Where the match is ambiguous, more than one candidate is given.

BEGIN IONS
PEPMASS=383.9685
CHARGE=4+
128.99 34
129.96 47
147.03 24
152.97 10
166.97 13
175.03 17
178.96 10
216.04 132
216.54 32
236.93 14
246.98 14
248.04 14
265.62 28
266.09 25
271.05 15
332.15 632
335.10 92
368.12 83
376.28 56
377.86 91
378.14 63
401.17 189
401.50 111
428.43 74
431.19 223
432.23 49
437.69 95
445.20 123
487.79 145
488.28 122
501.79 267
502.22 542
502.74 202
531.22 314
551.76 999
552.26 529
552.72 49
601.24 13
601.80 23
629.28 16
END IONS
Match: RLGAEHPIEVVGQK - fairly confident, 90%
PTMs: none
Elemental formula: C67H113N21O20
Intensity explained: 53%
From protein: Ketol-acid reductoisomerase (NADP(+)) (ilvC, A0A1E7YUT8)
Taxon: Acidithiobacillus caldus
Precursor neutral mass: 1531.845 Da
Residues the ladder does not order: R1-I8, G12-Q13
Assigned peaks: 147.03 (y1), 332.15 (y3), 431.19 (y4), 216.04 (y4^2), 265.62 (y5^2), 437.69 (b8^2), 502.22 (b9^2), 551.76 (b10^2), 401.50 (b11^3), 377.86 (y7-H2O^2), 432.23 (y4 M+1)

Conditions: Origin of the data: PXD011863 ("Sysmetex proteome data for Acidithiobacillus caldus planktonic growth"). Species: Acidithiobacillus caldus. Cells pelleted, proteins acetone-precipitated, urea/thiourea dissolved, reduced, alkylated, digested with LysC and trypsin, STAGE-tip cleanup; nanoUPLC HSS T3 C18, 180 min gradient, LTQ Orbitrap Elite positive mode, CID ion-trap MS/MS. Recorded for this sample: material: planktonic cells. The digesting enzyme was trypsin. The mass spectrometer used for acquisition was LTQ Orbitrap Elite. Fragment m/z values are accurate only to about 0.5.